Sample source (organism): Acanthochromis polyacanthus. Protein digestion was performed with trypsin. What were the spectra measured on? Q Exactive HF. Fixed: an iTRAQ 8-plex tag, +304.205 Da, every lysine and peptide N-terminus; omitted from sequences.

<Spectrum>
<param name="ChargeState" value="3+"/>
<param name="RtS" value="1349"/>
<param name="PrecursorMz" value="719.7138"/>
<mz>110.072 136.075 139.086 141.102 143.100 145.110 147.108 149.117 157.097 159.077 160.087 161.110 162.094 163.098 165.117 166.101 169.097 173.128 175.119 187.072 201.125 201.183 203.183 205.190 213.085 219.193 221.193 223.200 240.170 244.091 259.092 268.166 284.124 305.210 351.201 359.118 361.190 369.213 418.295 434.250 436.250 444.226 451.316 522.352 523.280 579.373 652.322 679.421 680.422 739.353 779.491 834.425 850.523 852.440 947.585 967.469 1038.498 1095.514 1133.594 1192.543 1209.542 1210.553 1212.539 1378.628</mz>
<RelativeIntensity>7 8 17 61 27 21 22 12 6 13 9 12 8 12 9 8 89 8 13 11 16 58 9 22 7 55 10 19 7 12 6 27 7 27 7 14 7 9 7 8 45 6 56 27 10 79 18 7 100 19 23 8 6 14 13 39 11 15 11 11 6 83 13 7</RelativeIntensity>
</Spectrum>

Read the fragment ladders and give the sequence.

The precursor's neutral mass is 2156.120 Da, given m/z 719.7138 and charge 3+.

y ions in order from the C-terminus, measured from water plus a proton (19.018):
y1 451.316: +432.298 = K(+304.21)
y2 522.352: +71.036 = A
y3 579.373: +57.021 = G
y4 680.422: +101.049 = T
y5 779.491: +99.069 = V
y6 850.523: +71.032 = A
y7 947.585: +97.062 = P
Gap between the last y ion and the whole peptide (MH+): 1209.54 = an open gap

b series, read from the N-terminus, beginning at a proton (1.007):
b1 436.250: +435.243 = M with the terminal +304.21
b2 523.280: +87.030 = S
b3 652.322: +129.042 = E
b4 739.353: +87.031 = S
b5 852.440: +113.087 = L/I
b6 967.469: +115.029 = D
b7 1038.498: +71.029 = A
b8 1095.514: +57.016 = G
b9 1210.553: +115.039 = D
b11 1378.628: +168.075 = a gap consistent with A + P

The sequence assigned to this spectrum is MSESLDAGDPAVTGAK, and its computed mass is 2156.124 Da. The masses do not tell L from I, so that choice is not read from the ladders.

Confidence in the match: 0.99
Explained peaks:
680.422,y4
169.097,internal PA
1210.553,b9
579.373,y3
141.102,internal PA-CO
451.316,y1
436.250,b1
967.469,b6
268.166,internal PAV
522.352,y2
305.210,cleaved tag
779.491,y5
739.353,b4
652.322,b3
1095.514,b8
852.440,b5
359.118,internal DAGD
159.077,internal TG
947.585,y7
244.091,internal DAG
187.072,internal DA
1192.543,b9-H2O
1038.498,b7
523.280,b2
369.213,internal PAVT
834.425,b5-H2O
1378.628,b11
284.124,internal DPA
213.085,internal DP
850.523,y6